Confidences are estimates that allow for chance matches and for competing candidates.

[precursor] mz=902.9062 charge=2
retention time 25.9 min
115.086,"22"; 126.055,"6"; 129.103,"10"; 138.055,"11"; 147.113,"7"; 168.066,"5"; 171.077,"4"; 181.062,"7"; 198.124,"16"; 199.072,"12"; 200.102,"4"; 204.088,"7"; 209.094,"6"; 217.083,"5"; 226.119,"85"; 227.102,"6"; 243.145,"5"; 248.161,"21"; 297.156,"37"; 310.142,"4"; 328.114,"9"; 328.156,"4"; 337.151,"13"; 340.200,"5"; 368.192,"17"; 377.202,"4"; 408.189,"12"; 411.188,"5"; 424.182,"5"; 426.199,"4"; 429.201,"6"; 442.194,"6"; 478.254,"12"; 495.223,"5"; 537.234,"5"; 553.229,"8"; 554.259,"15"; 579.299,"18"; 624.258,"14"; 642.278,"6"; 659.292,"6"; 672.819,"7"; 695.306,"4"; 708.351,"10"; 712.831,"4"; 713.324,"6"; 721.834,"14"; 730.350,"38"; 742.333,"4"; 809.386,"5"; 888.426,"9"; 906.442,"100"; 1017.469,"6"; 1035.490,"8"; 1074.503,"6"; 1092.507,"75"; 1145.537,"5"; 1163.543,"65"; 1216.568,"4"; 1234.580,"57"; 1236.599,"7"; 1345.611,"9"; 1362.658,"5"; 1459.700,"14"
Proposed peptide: ESEPQAAGEPTETTETK
Chance of being right: 0.99
Share of listed intensity explained: 85%
Protein: Brain abundant membrane attached signal protein 1 (BASP1, A0A5F9CFU9)
Protein positions: 58-74
Protein's organism: Oryctolagus cuniculus
Annotated peaks: 129.103 -> y1-H2O; 147.113 -> y1; 198.124 -> int. PQ-CO; 199.072 -> b2-H2O; 200.102 -> int. QA; 209.094 -> int. EP-H2O; 217.083 -> b2; 226.119 -> int. PQ; 227.102 -> int. EP; 248.161 -> y2; 297.156 -> int. PQA; 328.114 -> b3-H2O; 368.192 -> int. PQAA; 377.202 -> y3; 426.199 -> int. EPQA; 429.201 -> int. PTET; 442.194 -> int. SEPQ; 478.254 -> y4; 553.229 -> b5-H2O; 554.259 -> int. PQAAGE; 579.299 -> y5; 624.258 -> b6-H2O; 642.278 -> b6; 659.292 -> int. PTETTE; 672.819 -> y13-H2O++; 695.306 -> b7-H2O; 708.351 -> y6; 713.324 -> b7; 721.834 -> y14-NH3++; 730.350 -> y14++; 809.386 -> y7; 888.426 -> y8-H2O; 906.442 -> y8; 1017.469 -> y9-H2O; 1035.490 -> y9; 1074.503 -> y10-H2O; 1092.507 -> y10; 1145.537 -> y11-H2O; 1163.543 -> y11; 1216.568 -> y12-H2O; 1234.580 -> y12; 1345.611 -> y13-NH3; 1362.658 -> y13; 1459.700 -> y14

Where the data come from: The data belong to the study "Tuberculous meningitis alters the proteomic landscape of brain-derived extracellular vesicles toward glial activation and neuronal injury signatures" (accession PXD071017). The material is from Oryctolagus cuniculus. Experimental condition: material: brain-derived extracellular vesicles. Proteins were digested with trypsin. Instrument used: Orbitrap Exploris 240.